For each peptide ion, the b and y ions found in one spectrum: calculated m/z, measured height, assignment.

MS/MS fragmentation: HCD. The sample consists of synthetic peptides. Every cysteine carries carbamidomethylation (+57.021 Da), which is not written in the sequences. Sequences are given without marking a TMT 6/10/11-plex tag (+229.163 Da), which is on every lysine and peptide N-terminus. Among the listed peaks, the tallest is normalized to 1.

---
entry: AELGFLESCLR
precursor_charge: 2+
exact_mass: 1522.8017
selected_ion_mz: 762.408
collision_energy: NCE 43
mass: [175.119, 288.203, 301.207, 430.250, 448.234, 535.266, 543.334, 600.355, 664.308, 747.424, 777.392, 860.508, 924.461, 981.482, 989.551, 1076.583, 1094.566, 1223.609, 1236.613, 1349.697]
rel_int: [0.88, 0.18, 0.60, 1.00, 0.12, 0.64, 0.30, 0.78, 0.09, 0.94, 0.11, 0.29, 0.07, 0.24, 0.21, 0.07, 0.22, 0.12, 0.02, 0.10]
annotation: ["y1", "y2", "b1", "b2", "y3", "y4", "b3", "b4", "y5", "b5", "y6", "b6", "y7", "y8", "b7", "b8", "y9", "y10", "b9", "b10"]

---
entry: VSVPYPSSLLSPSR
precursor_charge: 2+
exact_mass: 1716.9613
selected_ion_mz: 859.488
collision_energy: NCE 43
mass: [175.119, 262.151, 329.239, 359.204, 416.271, 446.236, 515.339, 559.320, 612.392, 672.404, 759.436, 775.455, 846.468, 943.521, 1046.572, 1106.584, 1159.656, 1203.637, 1302.705, 1389.737]
rel_int: [0.17, 0.01, 0.54, 0.14, 1.00, 0.09, 0.33, 0.04, 0.04, 0.03, 0.04, 0.17, 0.03, 0.12, 0.02, 0.02, 0.01, 0.21, 0.02, 0.05]
annotation: ["y1", "y2", "b1", "y3", "b2", "y4", "b3", "y5", "b4", "y6", "y7", "b5", "y8", "y9", "b8", "y10", "b9", "y11", "y12", "y13"]

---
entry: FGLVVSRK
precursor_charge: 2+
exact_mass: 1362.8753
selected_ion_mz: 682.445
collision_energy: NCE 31
mass: [376.276, 377.239, 434.260, 494.329, 494.811, 532.377, 547.344, 619.409, 646.413, 718.477, 745.481, 817.546, 832.513, 930.630, 987.651, 988.614]
rel_int: [1.00, 0.43, 0.17, 0.06, 0.17, 0.07, 0.37, 0.18, 0.43, 0.25, 0.19, 0.37, 0.07, 0.09, 0.74, 0.64]
annotation: ["y1", "b1", "b2", "y7^2", "b7^2", "y2", "b3", "y3", "b4", "y4", "b5", "y5", "b6", "y6", "y7", "b7"]

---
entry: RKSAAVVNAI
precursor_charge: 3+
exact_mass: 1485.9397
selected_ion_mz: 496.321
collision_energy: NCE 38
mass: [132.102, 203.139, 451.303, 486.821, 536.356, 585.890, 642.911, 678.430, 1071.704, 1170.772]
rel_int: [0.27, 0.12, 0.03, 0.31, 0.75, 0.47, 1.00, 0.12, 0.02, 0.02]
annotation: ["y1", "y2", "b4^2", "b5^2", "b6^2", "b7^2", "b8^2", "b9^2", "b6", "b7"]

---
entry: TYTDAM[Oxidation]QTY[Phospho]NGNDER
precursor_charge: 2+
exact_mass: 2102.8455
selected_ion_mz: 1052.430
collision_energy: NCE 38
mass: [175.119, 304.162, 331.218, 419.188, 494.281, 533.231, 590.253, 595.329, 704.296, 710.356, 781.393, 928.428, 947.325, 1048.373]
rel_int: [0.33, 1.00, 0.34, 0.05, 0.21, 0.05, 0.11, 0.12, 0.07, 0.65, 0.24, 0.06, 0.08, 0.07]
annotation: ["y1", "y2", "b1", "y3", "b2", "y4", "y5", "b3", "y6", "b4", "b5", "b6", "y7", "y8"]

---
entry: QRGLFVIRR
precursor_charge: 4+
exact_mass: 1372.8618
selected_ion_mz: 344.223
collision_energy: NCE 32
mass: [120.081, 166.114, 175.119, 222.656, 257.669, 272.190, 286.179, 331.220, 339.554, 342.721, 345.724, 358.229, 400.591, 402.266, 416.256, 430.777, 444.304, 465.790, 508.827, 514.330, 522.332, 543.373, 684.435, 690.441, 803.525, 831.504, 860.547, 930.572]
rel_int: [0.75, 0.02, 0.93, 0.06, 0.10, 0.14, 0.21, 0.08, 0.04, 0.51, 0.60, 0.26, 0.13, 1.00, 0.68, 0.49, 0.13, 0.24, 0.03, 0.04, 0.11, 0.07, 0.10, 0.05, 0.05, 0.11, 0.02, 0.03]
annotation: ["F immonium", "y2^2", "y1", "y3^2", "b2^2", "y4^2", "b3^2", "y2", "y8^3", "b4^2", "y5^2", "b1", "b8^3", "y6^2", "b5^2", "y7^2", "y3", "b6^2", "y8^2", "b2", "b7^2", "y4", "b4", "y5", "y6", "b5", "y7", "b6"]

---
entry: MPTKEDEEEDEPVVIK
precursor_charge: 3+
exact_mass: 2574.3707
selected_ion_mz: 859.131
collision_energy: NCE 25
mass: [361.211, 376.276, 392.778, 458.788, 489.360, 523.309, 580.823, 588.428, 645.344, 687.497, 709.866, 774.387, 784.549, 831.900, 896.422, 913.592, 944.948, 994.482, 1028.619, 1044.016, 1059.565, 1100.558, 1108.091, 1157.661, 1286.704, 1415.747, 1530.774, 1662.793, 1791.836]
rel_int: [0.29, 0.28, 0.11, 0.03, 0.23, 0.08, 0.69, 0.21, 0.12, 0.06, 0.15, 0.21, 0.60, 0.92, 1.00, 0.32, 0.12, 0.24, 0.10, 0.27, 0.02, 0.12, 0.56, 0.05, 0.04, 0.15, 0.02, 0.02, 0.03]
annotation: ["b1", "y1", "y5^2", "b4^2", "y2", "b5^2", "b6^2", "y3", "b7^2", "y4", "b8^2", "b9^2", "y5", "b10^2", "b11^2", "y6", "b12^2", "b13^2", "y7", "b14^2", "y14^2", "b15^2", "y15^2", "y8", "y9", "y10", "y11", "b10", "b11"]

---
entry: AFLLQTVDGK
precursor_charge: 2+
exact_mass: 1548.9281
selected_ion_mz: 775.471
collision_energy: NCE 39
mass: [301.207, 376.276, 433.297, 448.276, 548.324, 561.360, 647.393, 674.444, 748.440, 802.502, 876.499, 903.550, 989.583, 1002.619, 1102.667, 1117.646, 1249.735]
rel_int: [0.45, 0.11, 1.00, 0.62, 0.25, 0.59, 0.14, 0.34, 0.25, 0.22, 0.17, 0.14, 0.18, 0.04, 0.09, 0.14, 0.06]
annotation: ["b1", "y1", "y2", "b2", "y3", "b3", "y4", "b4", "y5", "b5", "y6", "b6", "y7", "b7", "y8", "b8", "y9"]

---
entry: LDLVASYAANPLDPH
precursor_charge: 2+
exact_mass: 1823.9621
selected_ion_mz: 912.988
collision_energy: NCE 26
mass: [156.077, 253.130, 343.254, 368.156, 458.281, 571.365, 578.293, 670.434, 692.336, 741.471, 828.503, 991.566, 1062.603, 1133.640, 1247.683, 1457.820, 1572.847]
rel_int: [0.07, 1.00, 0.02, 0.07, 0.05, 0.02, 0.13, 0.05, 0.02, 0.04, 0.03, 0.03, 0.04, 0.06, 0.12, 0.02, 0.14]
annotation: ["y1", "y2", "b1", "y3", "b2", "b3", "y5", "b4", "y6", "b5", "b6", "b7", "b8", "b9", "b10", "b12", "b13"]

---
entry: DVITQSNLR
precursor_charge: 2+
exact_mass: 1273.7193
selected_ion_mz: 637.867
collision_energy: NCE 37
mass: [175.119, 288.203, 345.197, 402.246, 444.266, 489.278, 557.350, 617.337, 658.397, 718.384, 786.456, 831.468, 873.488, 930.537, 987.531]
rel_int: [0.67, 0.11, 0.90, 0.07, 0.73, 0.13, 0.91, 0.14, 0.50, 0.43, 0.35, 0.49, 0.28, 1.00, 0.37]
annotation: ["y1", "y2", "b1", "y3", "b2", "y4", "b3", "y5", "b4", "y6", "b5", "y7", "b6", "y8", "b7"]

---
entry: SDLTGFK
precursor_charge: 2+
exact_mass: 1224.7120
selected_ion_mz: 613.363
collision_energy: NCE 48
mass: [317.202, 376.276, 432.229, 523.344, 545.313, 580.366, 646.361, 681.413, 703.382, 794.497, 850.451, 909.524]
rel_int: [0.16, 0.25, 1.00, 0.06, 0.15, 0.13, 0.09, 0.06, 0.08, 0.05, 0.02, 0.01]
annotation: ["b1", "y1", "b2", "y2", "b3", "y3", "b4", "y4", "b5", "y5", "b6", "y6"]

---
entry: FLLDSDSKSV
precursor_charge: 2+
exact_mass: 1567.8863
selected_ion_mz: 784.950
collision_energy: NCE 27
mass: [377.239, 490.323, 562.376, 603.407, 649.408, 682.895, 718.434, 726.411, 764.435, 805.466, 851.467, 920.493, 966.494, 1007.525, 1079.578, 1192.662]
rel_int: [0.55, 0.51, 0.05, 0.37, 0.95, 0.55, 1.00, 0.47, 0.08, 0.06, 0.83, 0.50, 0.24, 0.03, 0.20, 0.20]
annotation: ["b1", "b2", "y3", "b3", "y4", "b8^2", "b4", "b9^2", "y5", "b5", "y6", "b6", "y7", "b7", "y8", "y9"]

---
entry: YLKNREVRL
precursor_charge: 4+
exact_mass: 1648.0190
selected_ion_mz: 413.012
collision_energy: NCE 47
mass: [132.102, 288.203, 378.578, 381.910, 387.271, 393.234, 421.592, 432.291, 489.313, 506.318, 516.314]
rel_int: [0.04, 0.11, 0.05, 0.06, 0.31, 1.00, 0.01, 0.12, 0.06, 0.21, 0.10]
annotation: ["y1", "y2", "b5^3", "y7^3", "y3", "b1", "b6^3", "b3^2", "b4^2", "b2", "y4"]

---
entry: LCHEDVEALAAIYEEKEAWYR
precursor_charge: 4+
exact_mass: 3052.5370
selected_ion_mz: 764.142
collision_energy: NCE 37
mass: [175.119, 320.676, 338.182, 343.254, 385.197, 442.710, 492.245, 503.285, 524.262, 541.303, 556.766, 592.284, 595.299, 605.825, 640.344, 670.346, 724.341, 751.878, 769.386, 808.420, 843.938, 879.457, 884.413, 935.999, 971.517, 983.482, 1036.039, 1081.599, 1112.524, 1183.562, 1210.642, 1339.684, 1502.748, 1615.832, 1686.869, 1714.867, 1757.906]
rel_int: [0.08, 0.14, 0.03, 0.07, 0.19, 1.00, 0.17, 0.20, 0.02, 0.05, 0.25, 0.20, 0.08, 0.04, 0.11, 0.03, 0.02, 0.10, 0.04, 0.08, 0.11, 0.15, 0.09, 0.06, 0.05, 0.02, 0.03, 0.02, 0.03, 0.03, 0.03, 0.03, 0.06, 0.01, 0.02, 0.01, 0.01]
annotation: ["y1", "b3^2", "y2", "b1", "b4^2", "b5^2", "b6^2", "b2", "y3", "y6^2", "b7^2", "b8^2", "y4", "y7^2", "b3", "y8^2", "y5", "y9^2", "b4", "y10^2", "y11^2", "y12^2", "b5", "y13^2", "y14^2", "b6", "y15^2", "y6", "b7", "b8", "y7", "y8", "y9", "y10", "y11", "b13", "y12"]